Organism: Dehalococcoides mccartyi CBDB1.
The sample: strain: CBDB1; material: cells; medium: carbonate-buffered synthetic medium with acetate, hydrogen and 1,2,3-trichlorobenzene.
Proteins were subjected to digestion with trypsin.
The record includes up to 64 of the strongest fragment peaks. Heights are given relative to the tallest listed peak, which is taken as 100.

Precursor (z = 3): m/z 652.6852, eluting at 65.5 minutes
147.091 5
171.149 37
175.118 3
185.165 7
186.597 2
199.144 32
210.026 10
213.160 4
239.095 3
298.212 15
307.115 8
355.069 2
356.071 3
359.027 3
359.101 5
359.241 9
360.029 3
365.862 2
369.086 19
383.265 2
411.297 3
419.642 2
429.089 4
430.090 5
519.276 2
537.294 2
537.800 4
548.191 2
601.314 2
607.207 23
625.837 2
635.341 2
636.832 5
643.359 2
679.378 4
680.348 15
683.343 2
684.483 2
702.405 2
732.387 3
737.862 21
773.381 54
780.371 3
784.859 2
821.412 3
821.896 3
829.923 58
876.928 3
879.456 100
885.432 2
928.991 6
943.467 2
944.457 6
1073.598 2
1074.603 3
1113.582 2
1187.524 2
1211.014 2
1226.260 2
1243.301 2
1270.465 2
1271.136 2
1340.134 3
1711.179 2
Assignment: VVVLADSAERAEEIDIAR [secure, 99%]
Formula: C83H142N24O30
Calculated mass: 1955.0324 Da
Bonds covered: 10 of 17
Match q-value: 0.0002
From protein: ATP synthase epsilon chain (atpC, Q3ZZT6)
Location: 75-92
Neutral mass: 1955.034 Da
Assigned peaks:
a2+ 171.149
y1+ 175.118
VL-CO internal 185.165
b2+ 199.144
VL internal 213.160
b3+ 298.212
y3+ 359.241
VVLA internal 383.265
b4+ 411.297
y10++ 601.314
y11++ 636.832
y12++ 680.348
y13++ 737.862
y14++ 773.381
y15-NH3++ 821.412
y15++ 829.923
y16++ 879.456
y17++ 928.991